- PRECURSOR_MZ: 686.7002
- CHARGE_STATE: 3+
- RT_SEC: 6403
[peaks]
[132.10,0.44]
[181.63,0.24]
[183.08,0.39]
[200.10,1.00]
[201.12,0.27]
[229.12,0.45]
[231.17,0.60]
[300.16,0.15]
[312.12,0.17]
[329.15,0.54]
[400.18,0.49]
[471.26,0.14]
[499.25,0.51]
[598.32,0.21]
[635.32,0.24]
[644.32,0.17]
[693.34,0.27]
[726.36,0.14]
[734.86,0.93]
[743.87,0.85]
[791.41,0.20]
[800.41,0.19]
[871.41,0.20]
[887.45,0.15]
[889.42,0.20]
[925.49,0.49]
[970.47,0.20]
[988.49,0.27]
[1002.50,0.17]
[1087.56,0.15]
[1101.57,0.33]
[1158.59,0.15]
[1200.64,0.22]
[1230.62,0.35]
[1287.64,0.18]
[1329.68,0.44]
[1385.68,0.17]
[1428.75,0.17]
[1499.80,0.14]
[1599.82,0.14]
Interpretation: AQEAVVNGRPFSETLVEVL
Confidence: 99%
Runners-up: n/a
Mods: none | Share of listed intensity explained: 68% | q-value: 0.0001 | Neutral mass: 2057.079 Da | Order not shown by the fragments: A1-Q2, N7-R9, P10-E13, V16-E17
Ions assigned: 132.10 -> y1 | 183.08 -> b2-NH3 | 200.10 -> b2 | 201.12 -> int VE-CO | 229.12 -> int VE | 231.17 -> y2 | 300.16 -> int EAV | 312.12 -> b3-NH3 | 329.15 -> b3 | 400.18 -> b4 | 471.26 -> a5 | 499.25 -> b5 | 598.32 -> b6 | 693.34 -> b13^2+ | 734.86 -> b14-H2O^2+ | 743.87 -> b14^2+ | 791.41 -> b15-H2O^2+ | 800.41 -> b15^2+ | 925.49 -> b9 | 1385.68 -> b13 | 1599.82 -> b15

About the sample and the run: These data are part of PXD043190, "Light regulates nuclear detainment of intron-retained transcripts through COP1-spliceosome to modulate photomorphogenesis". Source species: Arabidopsis thaliana. Recorded for this sample: genotype: DCS1 overexpression (YFP tag); treatment: immunoprecipitation bait DCS1 (YFP tag). Protease for the digest: trypsin. Fragmentation was carried out by HCD, with Orbitrap Fusion as the instrument.